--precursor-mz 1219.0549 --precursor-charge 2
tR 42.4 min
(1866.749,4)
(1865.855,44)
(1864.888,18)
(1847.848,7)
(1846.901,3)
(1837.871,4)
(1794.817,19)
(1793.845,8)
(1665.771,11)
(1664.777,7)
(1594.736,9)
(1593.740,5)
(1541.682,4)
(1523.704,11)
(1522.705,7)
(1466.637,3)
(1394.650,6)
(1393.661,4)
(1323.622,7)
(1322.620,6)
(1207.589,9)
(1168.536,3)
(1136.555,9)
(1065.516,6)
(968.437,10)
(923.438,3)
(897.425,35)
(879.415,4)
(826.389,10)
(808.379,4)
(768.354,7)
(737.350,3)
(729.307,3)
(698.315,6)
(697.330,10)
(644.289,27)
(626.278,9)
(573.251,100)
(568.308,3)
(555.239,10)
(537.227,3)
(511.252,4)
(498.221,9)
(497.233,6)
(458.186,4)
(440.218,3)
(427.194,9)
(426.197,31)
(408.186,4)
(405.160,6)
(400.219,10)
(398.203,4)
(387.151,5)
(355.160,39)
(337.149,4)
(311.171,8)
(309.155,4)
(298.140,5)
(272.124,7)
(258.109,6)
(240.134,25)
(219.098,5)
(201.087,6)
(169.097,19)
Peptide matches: {"KAEAPAEEAPAAADAEAAEAPAADAE": "secure, 99%"}
Formula: C101H157N27O43; Theoretical neutral mass: 2436.0929 Da; Precursor error: +1.0 ppm; Matched intensity: 73%; Order taken from the database: K1-A4, P5-A6, P10-A11, P21-A22, A23-D24, A25-E26
Fragment ions: 169.10 = int. AP, 201.09 = y2-18, 219.10 = y2, 240.13 = int. APA, 258.11 = int. AAD, 272.12 = int. AEA, 298.14 = int. EAP, 311.17 = b3-18, 355.16 = int. PAAD, 387.15 = y4-18, 400.22 = b4, 405.16 = y4, 426.20 = int. PAAAD, 458.19 = y5-18, 497.23 = int. PAAADA, 498.22 = int. PAEEA, 555.24 = y6-18, 568.31 = b6, 573.25 = y6, 626.28 = y7-18, 644.29 = y7, 697.33 = b15^2, 808.38 = b8-18, 826.39 = b8, 879.42 = b9-18, 897.43 = b9, 1065.52 = b11, 1136.56 = b12, 1207.59 = b13, 1322.62 = b14, 1323.62 = b14+i, 1393.66 = b15, 1522.71 = b16, 1523.70 = b16+i, 1593.74 = b17, 1594.74 = b17+i, 1664.78 = b18, 1665.77 = b18+i, 1847.85 = b20-17

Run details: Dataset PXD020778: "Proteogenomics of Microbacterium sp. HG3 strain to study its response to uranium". In terms of species, the sample is from Microbacterium sp. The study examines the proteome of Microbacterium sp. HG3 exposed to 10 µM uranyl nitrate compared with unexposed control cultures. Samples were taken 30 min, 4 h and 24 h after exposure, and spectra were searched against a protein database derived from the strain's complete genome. Experimental condition: strain: HG3. Digest: trypsin. Instrument: Q Exactive HF.